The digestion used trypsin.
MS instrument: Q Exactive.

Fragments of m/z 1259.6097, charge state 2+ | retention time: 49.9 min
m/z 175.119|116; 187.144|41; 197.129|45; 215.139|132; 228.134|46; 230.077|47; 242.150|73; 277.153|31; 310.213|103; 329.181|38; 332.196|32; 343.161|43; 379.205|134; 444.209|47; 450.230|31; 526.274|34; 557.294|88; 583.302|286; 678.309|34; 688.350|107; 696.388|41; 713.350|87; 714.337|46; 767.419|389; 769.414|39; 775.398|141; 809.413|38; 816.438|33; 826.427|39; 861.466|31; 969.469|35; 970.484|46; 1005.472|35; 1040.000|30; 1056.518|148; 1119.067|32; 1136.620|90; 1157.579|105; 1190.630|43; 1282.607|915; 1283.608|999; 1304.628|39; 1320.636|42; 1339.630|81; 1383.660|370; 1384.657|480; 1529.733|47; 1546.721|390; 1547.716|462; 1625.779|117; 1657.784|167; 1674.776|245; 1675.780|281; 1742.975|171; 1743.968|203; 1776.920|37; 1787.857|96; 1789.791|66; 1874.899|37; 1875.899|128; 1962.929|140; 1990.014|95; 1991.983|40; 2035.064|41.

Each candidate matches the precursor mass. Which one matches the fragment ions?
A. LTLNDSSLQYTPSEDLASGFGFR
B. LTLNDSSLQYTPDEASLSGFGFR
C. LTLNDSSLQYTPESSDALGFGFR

Which one? C, LTLNDSSLQYTPESSDALGFGFR. How many b and y ions does each candidate match? 13 for A, 12 for B and 16 for C.

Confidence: 99%
Matched peaks:
y1 +R	175.119
y3 +GF	379.205
y4 +F	526.274
y5 +G	583.302
y6 +L	696.388
y7 +A	767.419
y9 +SD	969.469
y10 +S	1056.518
y12 +PE	1282.607
y13 +T	1383.660
y14 +Y	1546.721
y15 +Q	1674.776
y16 +L	1787.857
y17 +S	1874.899
b2 +LT	215.139
b5 +LND	557.294
b2-18	197.129
b3-18	310.213
b7-18	713.350
b7-17	714.337
b8-18	826.427
a2	187.144
internal-LN	228.134
internal-ND	230.077
internal-LQ	242.150
internal-TLN	329.181
internal-LND	343.161
internal-TLND	444.209
y12+i	1283.608
y13+i	1384.657
y14+i	1547.716
y15+i	1675.780